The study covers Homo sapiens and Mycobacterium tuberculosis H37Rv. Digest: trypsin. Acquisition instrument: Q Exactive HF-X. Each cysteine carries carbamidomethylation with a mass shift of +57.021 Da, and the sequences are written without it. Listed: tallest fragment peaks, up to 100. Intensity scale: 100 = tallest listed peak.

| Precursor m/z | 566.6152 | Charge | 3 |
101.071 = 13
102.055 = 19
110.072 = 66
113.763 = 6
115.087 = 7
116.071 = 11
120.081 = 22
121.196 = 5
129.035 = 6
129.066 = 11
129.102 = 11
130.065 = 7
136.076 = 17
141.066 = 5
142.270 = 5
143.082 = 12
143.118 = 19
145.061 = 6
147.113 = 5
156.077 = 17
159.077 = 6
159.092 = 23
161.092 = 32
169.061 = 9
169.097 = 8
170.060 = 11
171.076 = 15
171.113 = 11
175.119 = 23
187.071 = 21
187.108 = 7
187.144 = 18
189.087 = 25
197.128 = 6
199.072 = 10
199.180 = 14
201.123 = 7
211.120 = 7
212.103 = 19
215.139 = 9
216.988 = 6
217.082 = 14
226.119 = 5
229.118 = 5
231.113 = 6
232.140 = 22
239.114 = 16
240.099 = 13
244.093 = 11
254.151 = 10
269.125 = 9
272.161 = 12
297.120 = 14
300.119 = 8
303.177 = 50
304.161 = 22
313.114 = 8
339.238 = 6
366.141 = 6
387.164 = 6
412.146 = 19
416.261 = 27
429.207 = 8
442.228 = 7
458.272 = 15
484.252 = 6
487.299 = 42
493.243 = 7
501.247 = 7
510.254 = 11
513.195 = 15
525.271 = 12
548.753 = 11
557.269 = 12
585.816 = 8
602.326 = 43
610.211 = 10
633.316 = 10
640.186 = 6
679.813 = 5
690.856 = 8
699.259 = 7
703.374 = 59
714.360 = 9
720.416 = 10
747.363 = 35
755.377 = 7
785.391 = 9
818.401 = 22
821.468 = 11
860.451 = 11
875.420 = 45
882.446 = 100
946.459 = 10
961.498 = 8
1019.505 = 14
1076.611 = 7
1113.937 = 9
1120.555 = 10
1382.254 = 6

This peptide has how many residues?
Number of residues: 14.

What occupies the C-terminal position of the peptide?
R, arginine.

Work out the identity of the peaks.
{"175.12": "y1 +R", "714.36": "y5", "785.39": "y6 +A", "882.45": "y7 +P", "1019.51": "y8 +H", "510.25": "y8^2", "1120.56": "y9 +T", "690.86": "y11^2 +FL", "755.38": "y12^2 +E", "189.09": "b2 +TS", "501.25": "y8-18^2", "171.08": "b2-18", "300.12": "b3-18", "557.27": "b10-18^2", "161.09": "a2", "101.07": "imm Q", "102.06": "imm E", "110.07": "imm H", "120.08": "imm F", "136.08": "imm Y"}

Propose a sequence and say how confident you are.
TSEFLTHPAFTQYR
How sure: almost certain, 99%
Apparently also in the isolation window: GLTINLTDER, 2+, precursor 566.31. Ions: b2 171.11, b3 272.16, y2 304.16, y5 633.32, y6 747.36, y7 860.45, y8 961.50